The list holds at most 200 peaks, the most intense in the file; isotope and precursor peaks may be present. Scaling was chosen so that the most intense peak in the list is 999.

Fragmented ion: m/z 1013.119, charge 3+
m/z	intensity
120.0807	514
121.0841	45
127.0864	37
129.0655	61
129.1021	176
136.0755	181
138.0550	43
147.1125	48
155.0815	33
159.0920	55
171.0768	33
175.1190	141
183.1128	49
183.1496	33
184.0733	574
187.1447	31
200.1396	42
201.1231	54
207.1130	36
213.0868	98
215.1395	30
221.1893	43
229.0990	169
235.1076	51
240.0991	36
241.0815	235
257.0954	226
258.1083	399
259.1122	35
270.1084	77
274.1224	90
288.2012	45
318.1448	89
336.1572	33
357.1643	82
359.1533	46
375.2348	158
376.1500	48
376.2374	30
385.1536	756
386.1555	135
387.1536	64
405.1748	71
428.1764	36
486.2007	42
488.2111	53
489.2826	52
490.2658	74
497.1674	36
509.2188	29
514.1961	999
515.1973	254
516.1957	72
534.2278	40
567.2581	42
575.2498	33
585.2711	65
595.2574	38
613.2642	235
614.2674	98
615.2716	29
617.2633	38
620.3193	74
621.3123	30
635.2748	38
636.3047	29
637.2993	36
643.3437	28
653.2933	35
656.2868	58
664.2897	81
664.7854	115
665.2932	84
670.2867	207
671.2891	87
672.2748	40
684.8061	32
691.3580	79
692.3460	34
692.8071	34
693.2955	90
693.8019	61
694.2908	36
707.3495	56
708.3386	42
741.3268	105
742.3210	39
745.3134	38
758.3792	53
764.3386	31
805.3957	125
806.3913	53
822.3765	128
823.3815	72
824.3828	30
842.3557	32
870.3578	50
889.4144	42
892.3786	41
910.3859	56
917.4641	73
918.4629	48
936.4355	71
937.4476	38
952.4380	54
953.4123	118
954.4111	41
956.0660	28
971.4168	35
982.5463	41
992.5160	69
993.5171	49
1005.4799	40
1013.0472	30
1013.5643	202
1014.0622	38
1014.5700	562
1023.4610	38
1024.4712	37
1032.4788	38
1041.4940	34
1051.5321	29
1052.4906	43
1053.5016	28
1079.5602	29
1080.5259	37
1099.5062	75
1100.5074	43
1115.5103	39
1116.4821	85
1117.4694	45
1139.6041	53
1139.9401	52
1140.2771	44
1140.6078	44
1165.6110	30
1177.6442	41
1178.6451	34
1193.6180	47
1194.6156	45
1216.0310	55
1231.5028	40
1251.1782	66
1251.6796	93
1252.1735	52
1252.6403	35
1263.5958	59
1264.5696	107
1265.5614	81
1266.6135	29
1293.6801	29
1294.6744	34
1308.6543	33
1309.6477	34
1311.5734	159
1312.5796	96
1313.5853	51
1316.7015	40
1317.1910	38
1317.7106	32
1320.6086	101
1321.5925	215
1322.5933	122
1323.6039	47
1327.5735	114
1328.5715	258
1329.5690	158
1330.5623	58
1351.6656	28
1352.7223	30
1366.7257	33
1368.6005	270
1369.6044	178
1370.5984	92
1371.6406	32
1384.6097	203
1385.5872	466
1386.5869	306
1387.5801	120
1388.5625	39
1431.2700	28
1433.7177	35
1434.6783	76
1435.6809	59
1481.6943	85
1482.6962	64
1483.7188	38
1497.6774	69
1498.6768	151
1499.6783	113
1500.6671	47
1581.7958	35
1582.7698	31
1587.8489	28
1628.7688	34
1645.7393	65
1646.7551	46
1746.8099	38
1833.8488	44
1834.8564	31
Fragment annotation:
175.1190  y1
288.2012  y2
375.2348  y3
489.2826  y4
620.3193  y5
691.3580  y6
805.3957  y7
952.4380  y8
1115.5103  y9
1327.5735  y11
664.2897  y11(2+)
1384.6097  y12
692.8071  y12(2+)
1497.6774  y13
257.0954  b2
385.1536  b3
514.1961  b4
613.2642  b5
670.2867  b6
741.3268  b7
870.3578  b8
971.4168  b9
497.1674  b4-NH3
595.2574  b5-H2O
953.4123  b9-H2O
229.0990  a2
357.1643  a3
486.2007  a4
585.2711  a5
127.0864  int(GP-CO)
129.0655  int(GA)
155.0815  int(GP)
183.1128  int(SL-H2O)
201.1231  int(SL)
207.1130  int(SF-CO)
213.0868  int(PD)
235.1076  int(SF)
240.0991  int(QE-H2O)
258.1083  int(QE)
270.1084  int(GPD)
318.1448  int(TSF-H2O)
336.1572  int(TSF)
359.1533  int(GAET)
376.1500  int(PDY)
120.0807  immonium F
136.0755  immonium Y
121.0841  immonium F+i
259.1122  int(QE)+i
376.2374  y3+i
386.1555  b3+i
515.1973  b4+i
516.1957  b4+2i
614.2674  b5+i
615.2716  b5+2i
664.7854  y11(2+)+i
665.2932  y11(2+)+2i
671.2891  b6+i
954.4111  b9-H2O+i
Peptide candidates:
1) C(pyrocam)LQEVGAETSFSTFLGPDYM(ox)NAMNSLR, probability 0.65
2) C(pyrocam)LQEVGAETSFSTFLGP(ox)DYMNAMNSLR, probability 0.05
Localization is not certain.

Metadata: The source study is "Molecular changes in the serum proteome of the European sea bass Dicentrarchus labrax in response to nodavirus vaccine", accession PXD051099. Sample: Dicentrarchus labrax. Sample conditions: material: blood serum. The peptides come from proteins digested with trypsin. The instrument was Orbitrap Exploris 480.